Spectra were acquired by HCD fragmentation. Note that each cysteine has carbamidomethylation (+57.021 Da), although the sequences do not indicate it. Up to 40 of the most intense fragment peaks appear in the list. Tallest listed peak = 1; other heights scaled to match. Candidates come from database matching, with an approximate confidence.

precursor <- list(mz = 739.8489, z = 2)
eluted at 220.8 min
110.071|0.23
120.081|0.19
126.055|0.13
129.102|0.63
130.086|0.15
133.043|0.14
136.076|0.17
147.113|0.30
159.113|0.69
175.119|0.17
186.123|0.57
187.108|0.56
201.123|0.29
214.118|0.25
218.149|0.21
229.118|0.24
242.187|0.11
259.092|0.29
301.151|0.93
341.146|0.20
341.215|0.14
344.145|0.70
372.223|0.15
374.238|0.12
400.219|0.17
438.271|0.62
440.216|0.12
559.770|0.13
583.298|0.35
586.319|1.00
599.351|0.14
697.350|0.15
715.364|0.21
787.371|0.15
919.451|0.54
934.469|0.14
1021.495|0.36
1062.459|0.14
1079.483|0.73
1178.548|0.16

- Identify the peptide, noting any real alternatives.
  SVNVCGFEPDQVK
Certainty: 99%
Also possible: none

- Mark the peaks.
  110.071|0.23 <?>
120.081|0.19 <imm. F>
126.055|0.13 <?>
129.102|0.63 <y1-H2O>
130.086|0.15 <y1-NH3>
133.043|0.14 <imm. C(cam)>
136.076|0.17 <?>
147.113|0.30 <y1>
159.113|0.69 <a2>
175.119|0.17 <?>
186.123|0.57 <VN-CO internal>
187.108|0.56 <b2>
201.123|0.29 <?>
214.118|0.25 <VN internal>
218.149|0.21 <?>
229.118|0.24 <?>
242.187|0.11 <?>
259.092|0.29 <?>
301.151|0.93 <b3>
341.146|0.20 <PDQ internal>
341.215|0.14 <?>
344.145|0.70 <?>
372.223|0.15 <a4>
374.238|0.12 <y3>
400.219|0.17 <b4>
438.271|0.62 <?>
440.216|0.12 <PDQV internal>
559.770|0.13 <?>
583.298|0.35 <?>
586.319|1.00 <y5>
599.351|0.14 <?>
697.350|0.15 <y6-H2O>
715.364|0.21 <y6>
787.371|0.15 <?>
919.451|0.54 <y8>
934.469|0.14 <?>
1021.495|0.36 <?>
1062.459|0.14 <y9-NH3>
1079.483|0.73 <y9>
1178.548|0.16 <y10>

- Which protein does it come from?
  Outer dense fiber protein 1 (ODF1, Q14990), residues 128 to 140.

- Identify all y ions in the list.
  y1, y3, y5, y6, y8, y9 and y10.

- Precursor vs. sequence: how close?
  The calculated m/z is 739.8508, so the error is -2.6 ppm.

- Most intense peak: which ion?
  m/z 586.319 = y5; the last 5 residues (PDQVK), charge 1+.